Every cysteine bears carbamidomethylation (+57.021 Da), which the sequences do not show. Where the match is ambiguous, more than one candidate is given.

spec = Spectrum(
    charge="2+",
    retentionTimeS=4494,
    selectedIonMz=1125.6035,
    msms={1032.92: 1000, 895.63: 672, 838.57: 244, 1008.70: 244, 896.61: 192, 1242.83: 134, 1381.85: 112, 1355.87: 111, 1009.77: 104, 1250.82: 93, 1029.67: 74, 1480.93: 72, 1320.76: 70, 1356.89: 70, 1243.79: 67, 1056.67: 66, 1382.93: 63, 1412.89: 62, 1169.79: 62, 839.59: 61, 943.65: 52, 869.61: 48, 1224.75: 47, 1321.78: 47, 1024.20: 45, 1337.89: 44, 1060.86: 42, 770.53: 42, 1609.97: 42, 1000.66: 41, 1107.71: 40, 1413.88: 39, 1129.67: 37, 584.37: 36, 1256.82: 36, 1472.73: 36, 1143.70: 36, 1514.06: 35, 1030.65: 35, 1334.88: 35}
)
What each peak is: 838.57 -> y7+; 895.63 -> y8+; 1008.70 -> y9+; 1250.82 -> y11+; 1381.85 -> y12+; 1480.93 -> y13+; 1032.92 -> y18++; 770.53 -> b7+; 869.61 -> b8+; 1000.66 -> b9+; 1129.67 -> b10+; 1242.83 -> b11+; 1355.87 -> b12+; 1412.89 -> b13+; 1224.75 -> b11-H2O+; 1337.89 -> b12-H2O+; 839.59 -> y7+ isotope; 896.61 -> y8+ isotope; 1009.77 -> y9+ isotope; 1243.79 -> b11+ isotope; 1356.89 -> b12+ isotope; 1382.93 -> y12+ isotope; 1413.88 -> b13+ isotope
Possible identities:
- VSPPLFEVMEILGPQSTLHR - 0.90
Calculated monoisotopic mass: 2249.1878 Da
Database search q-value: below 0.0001
Protein match: Glutamate--tRNA ligase (gltX, A0A9X5LUS0)
Protein positions: 442-461
Protein's organism: Cutibacterium granulosum

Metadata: Organism: Cutibacterium granulosum DSM 20700. For digestion, trypsin was used. MS/MS on Orbitrap Fusion Lumos, fragmentation by CID. Low-resolution MS/MS; allow 0.5 m/z on fragment masses.